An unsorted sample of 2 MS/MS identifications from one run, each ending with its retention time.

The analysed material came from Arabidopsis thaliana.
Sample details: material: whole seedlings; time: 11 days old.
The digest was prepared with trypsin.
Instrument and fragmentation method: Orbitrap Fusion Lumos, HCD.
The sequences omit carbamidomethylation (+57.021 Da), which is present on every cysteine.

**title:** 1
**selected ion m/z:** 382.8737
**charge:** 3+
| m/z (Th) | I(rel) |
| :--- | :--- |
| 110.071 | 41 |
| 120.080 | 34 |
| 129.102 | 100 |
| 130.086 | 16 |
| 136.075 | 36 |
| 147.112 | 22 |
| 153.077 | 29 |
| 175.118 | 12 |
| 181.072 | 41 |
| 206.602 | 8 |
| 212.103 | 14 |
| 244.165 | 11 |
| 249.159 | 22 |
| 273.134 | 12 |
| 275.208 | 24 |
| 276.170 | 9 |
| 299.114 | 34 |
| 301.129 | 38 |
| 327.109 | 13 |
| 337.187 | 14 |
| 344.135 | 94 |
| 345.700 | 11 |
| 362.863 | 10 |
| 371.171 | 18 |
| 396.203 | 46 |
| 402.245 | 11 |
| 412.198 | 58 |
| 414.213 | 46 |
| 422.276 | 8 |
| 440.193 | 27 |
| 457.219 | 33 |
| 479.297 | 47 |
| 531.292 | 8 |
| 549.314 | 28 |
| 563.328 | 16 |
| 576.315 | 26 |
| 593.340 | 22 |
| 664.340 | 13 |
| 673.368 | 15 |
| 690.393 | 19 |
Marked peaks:
| m/z | ion |
|---|---|
| 147.11 | y1 +K |
| 275.21 | y2 +K |
| 422.28 | y3 +F |
| 479.30 | y4 +G |
| 593.34 | y5 +N |
| 690.39 | y6 +P |
| 345.70 | y6 2+ |
| 402.25 | y7 2+ +L |
| 181.07 | b1 +(carb)-H |
| 344.14 | b2 +Y |
| 457.22 | b3 +L |
| 129.10 | y1-H2O |
| 130.09 | y1-NH3 |
| 576.32 | y5-NH3 |
| 673.37 | y6-NH3 |
| 337.19 | y6-NH3 2+ |
| 153.08 | a1 |
| 212.10 | int. PN |
| 276.17 | int. FK |
| 110.07 | imm. H |
| 120.08 | imm. F |
| 136.08 | imm. Y |
Interpretation: (carb)-HYLPNGFKK
Assignment confidence: fairly confident
Retention time: 20.2 min

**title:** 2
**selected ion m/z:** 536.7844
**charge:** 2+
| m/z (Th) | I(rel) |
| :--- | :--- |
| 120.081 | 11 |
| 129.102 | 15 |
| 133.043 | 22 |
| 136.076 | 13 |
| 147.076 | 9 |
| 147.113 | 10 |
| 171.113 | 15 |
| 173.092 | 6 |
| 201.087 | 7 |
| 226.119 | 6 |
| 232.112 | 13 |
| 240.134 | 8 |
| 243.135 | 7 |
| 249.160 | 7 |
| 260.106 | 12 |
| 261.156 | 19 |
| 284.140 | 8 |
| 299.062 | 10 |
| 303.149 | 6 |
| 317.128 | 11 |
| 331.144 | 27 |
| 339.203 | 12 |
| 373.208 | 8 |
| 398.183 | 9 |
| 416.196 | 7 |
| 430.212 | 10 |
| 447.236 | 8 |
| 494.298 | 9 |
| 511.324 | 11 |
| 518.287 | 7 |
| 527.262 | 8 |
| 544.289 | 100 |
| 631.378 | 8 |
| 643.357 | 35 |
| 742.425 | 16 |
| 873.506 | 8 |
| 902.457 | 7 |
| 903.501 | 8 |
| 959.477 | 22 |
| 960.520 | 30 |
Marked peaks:
| m/z | ion |
|---|---|
| 147.11 | y1 +K |
| 261.16 | y2 +N |
| 447.24 | y3 +W |
| 544.29 | y4 +P |
| 643.36 | y5 +V |
| 742.43 | y6 +V |
| 902.46 | y7 +C |
| 959.48 | y8 +G |
| 171.11 | b2 +LG |
| 331.14 | b3 +C |
| 430.21 | b4 +V |
| 129.10 | y1-H2O |
| 527.26 | y4-NH3 |
| 303.15 | a3 |
| 232.11 | int. CV-CO |
| 260.11 | int. CV |
| 284.14 | int. PW |
| 317.13 | int. GCV |
| 398.18 | int. PWN |
| 416.20 | int. GCVV |
| 133.04 | imm. C(cam) |
Interpretation: LGCVVPWNK
Assignment confidence: confident
Retention time: 33.8 min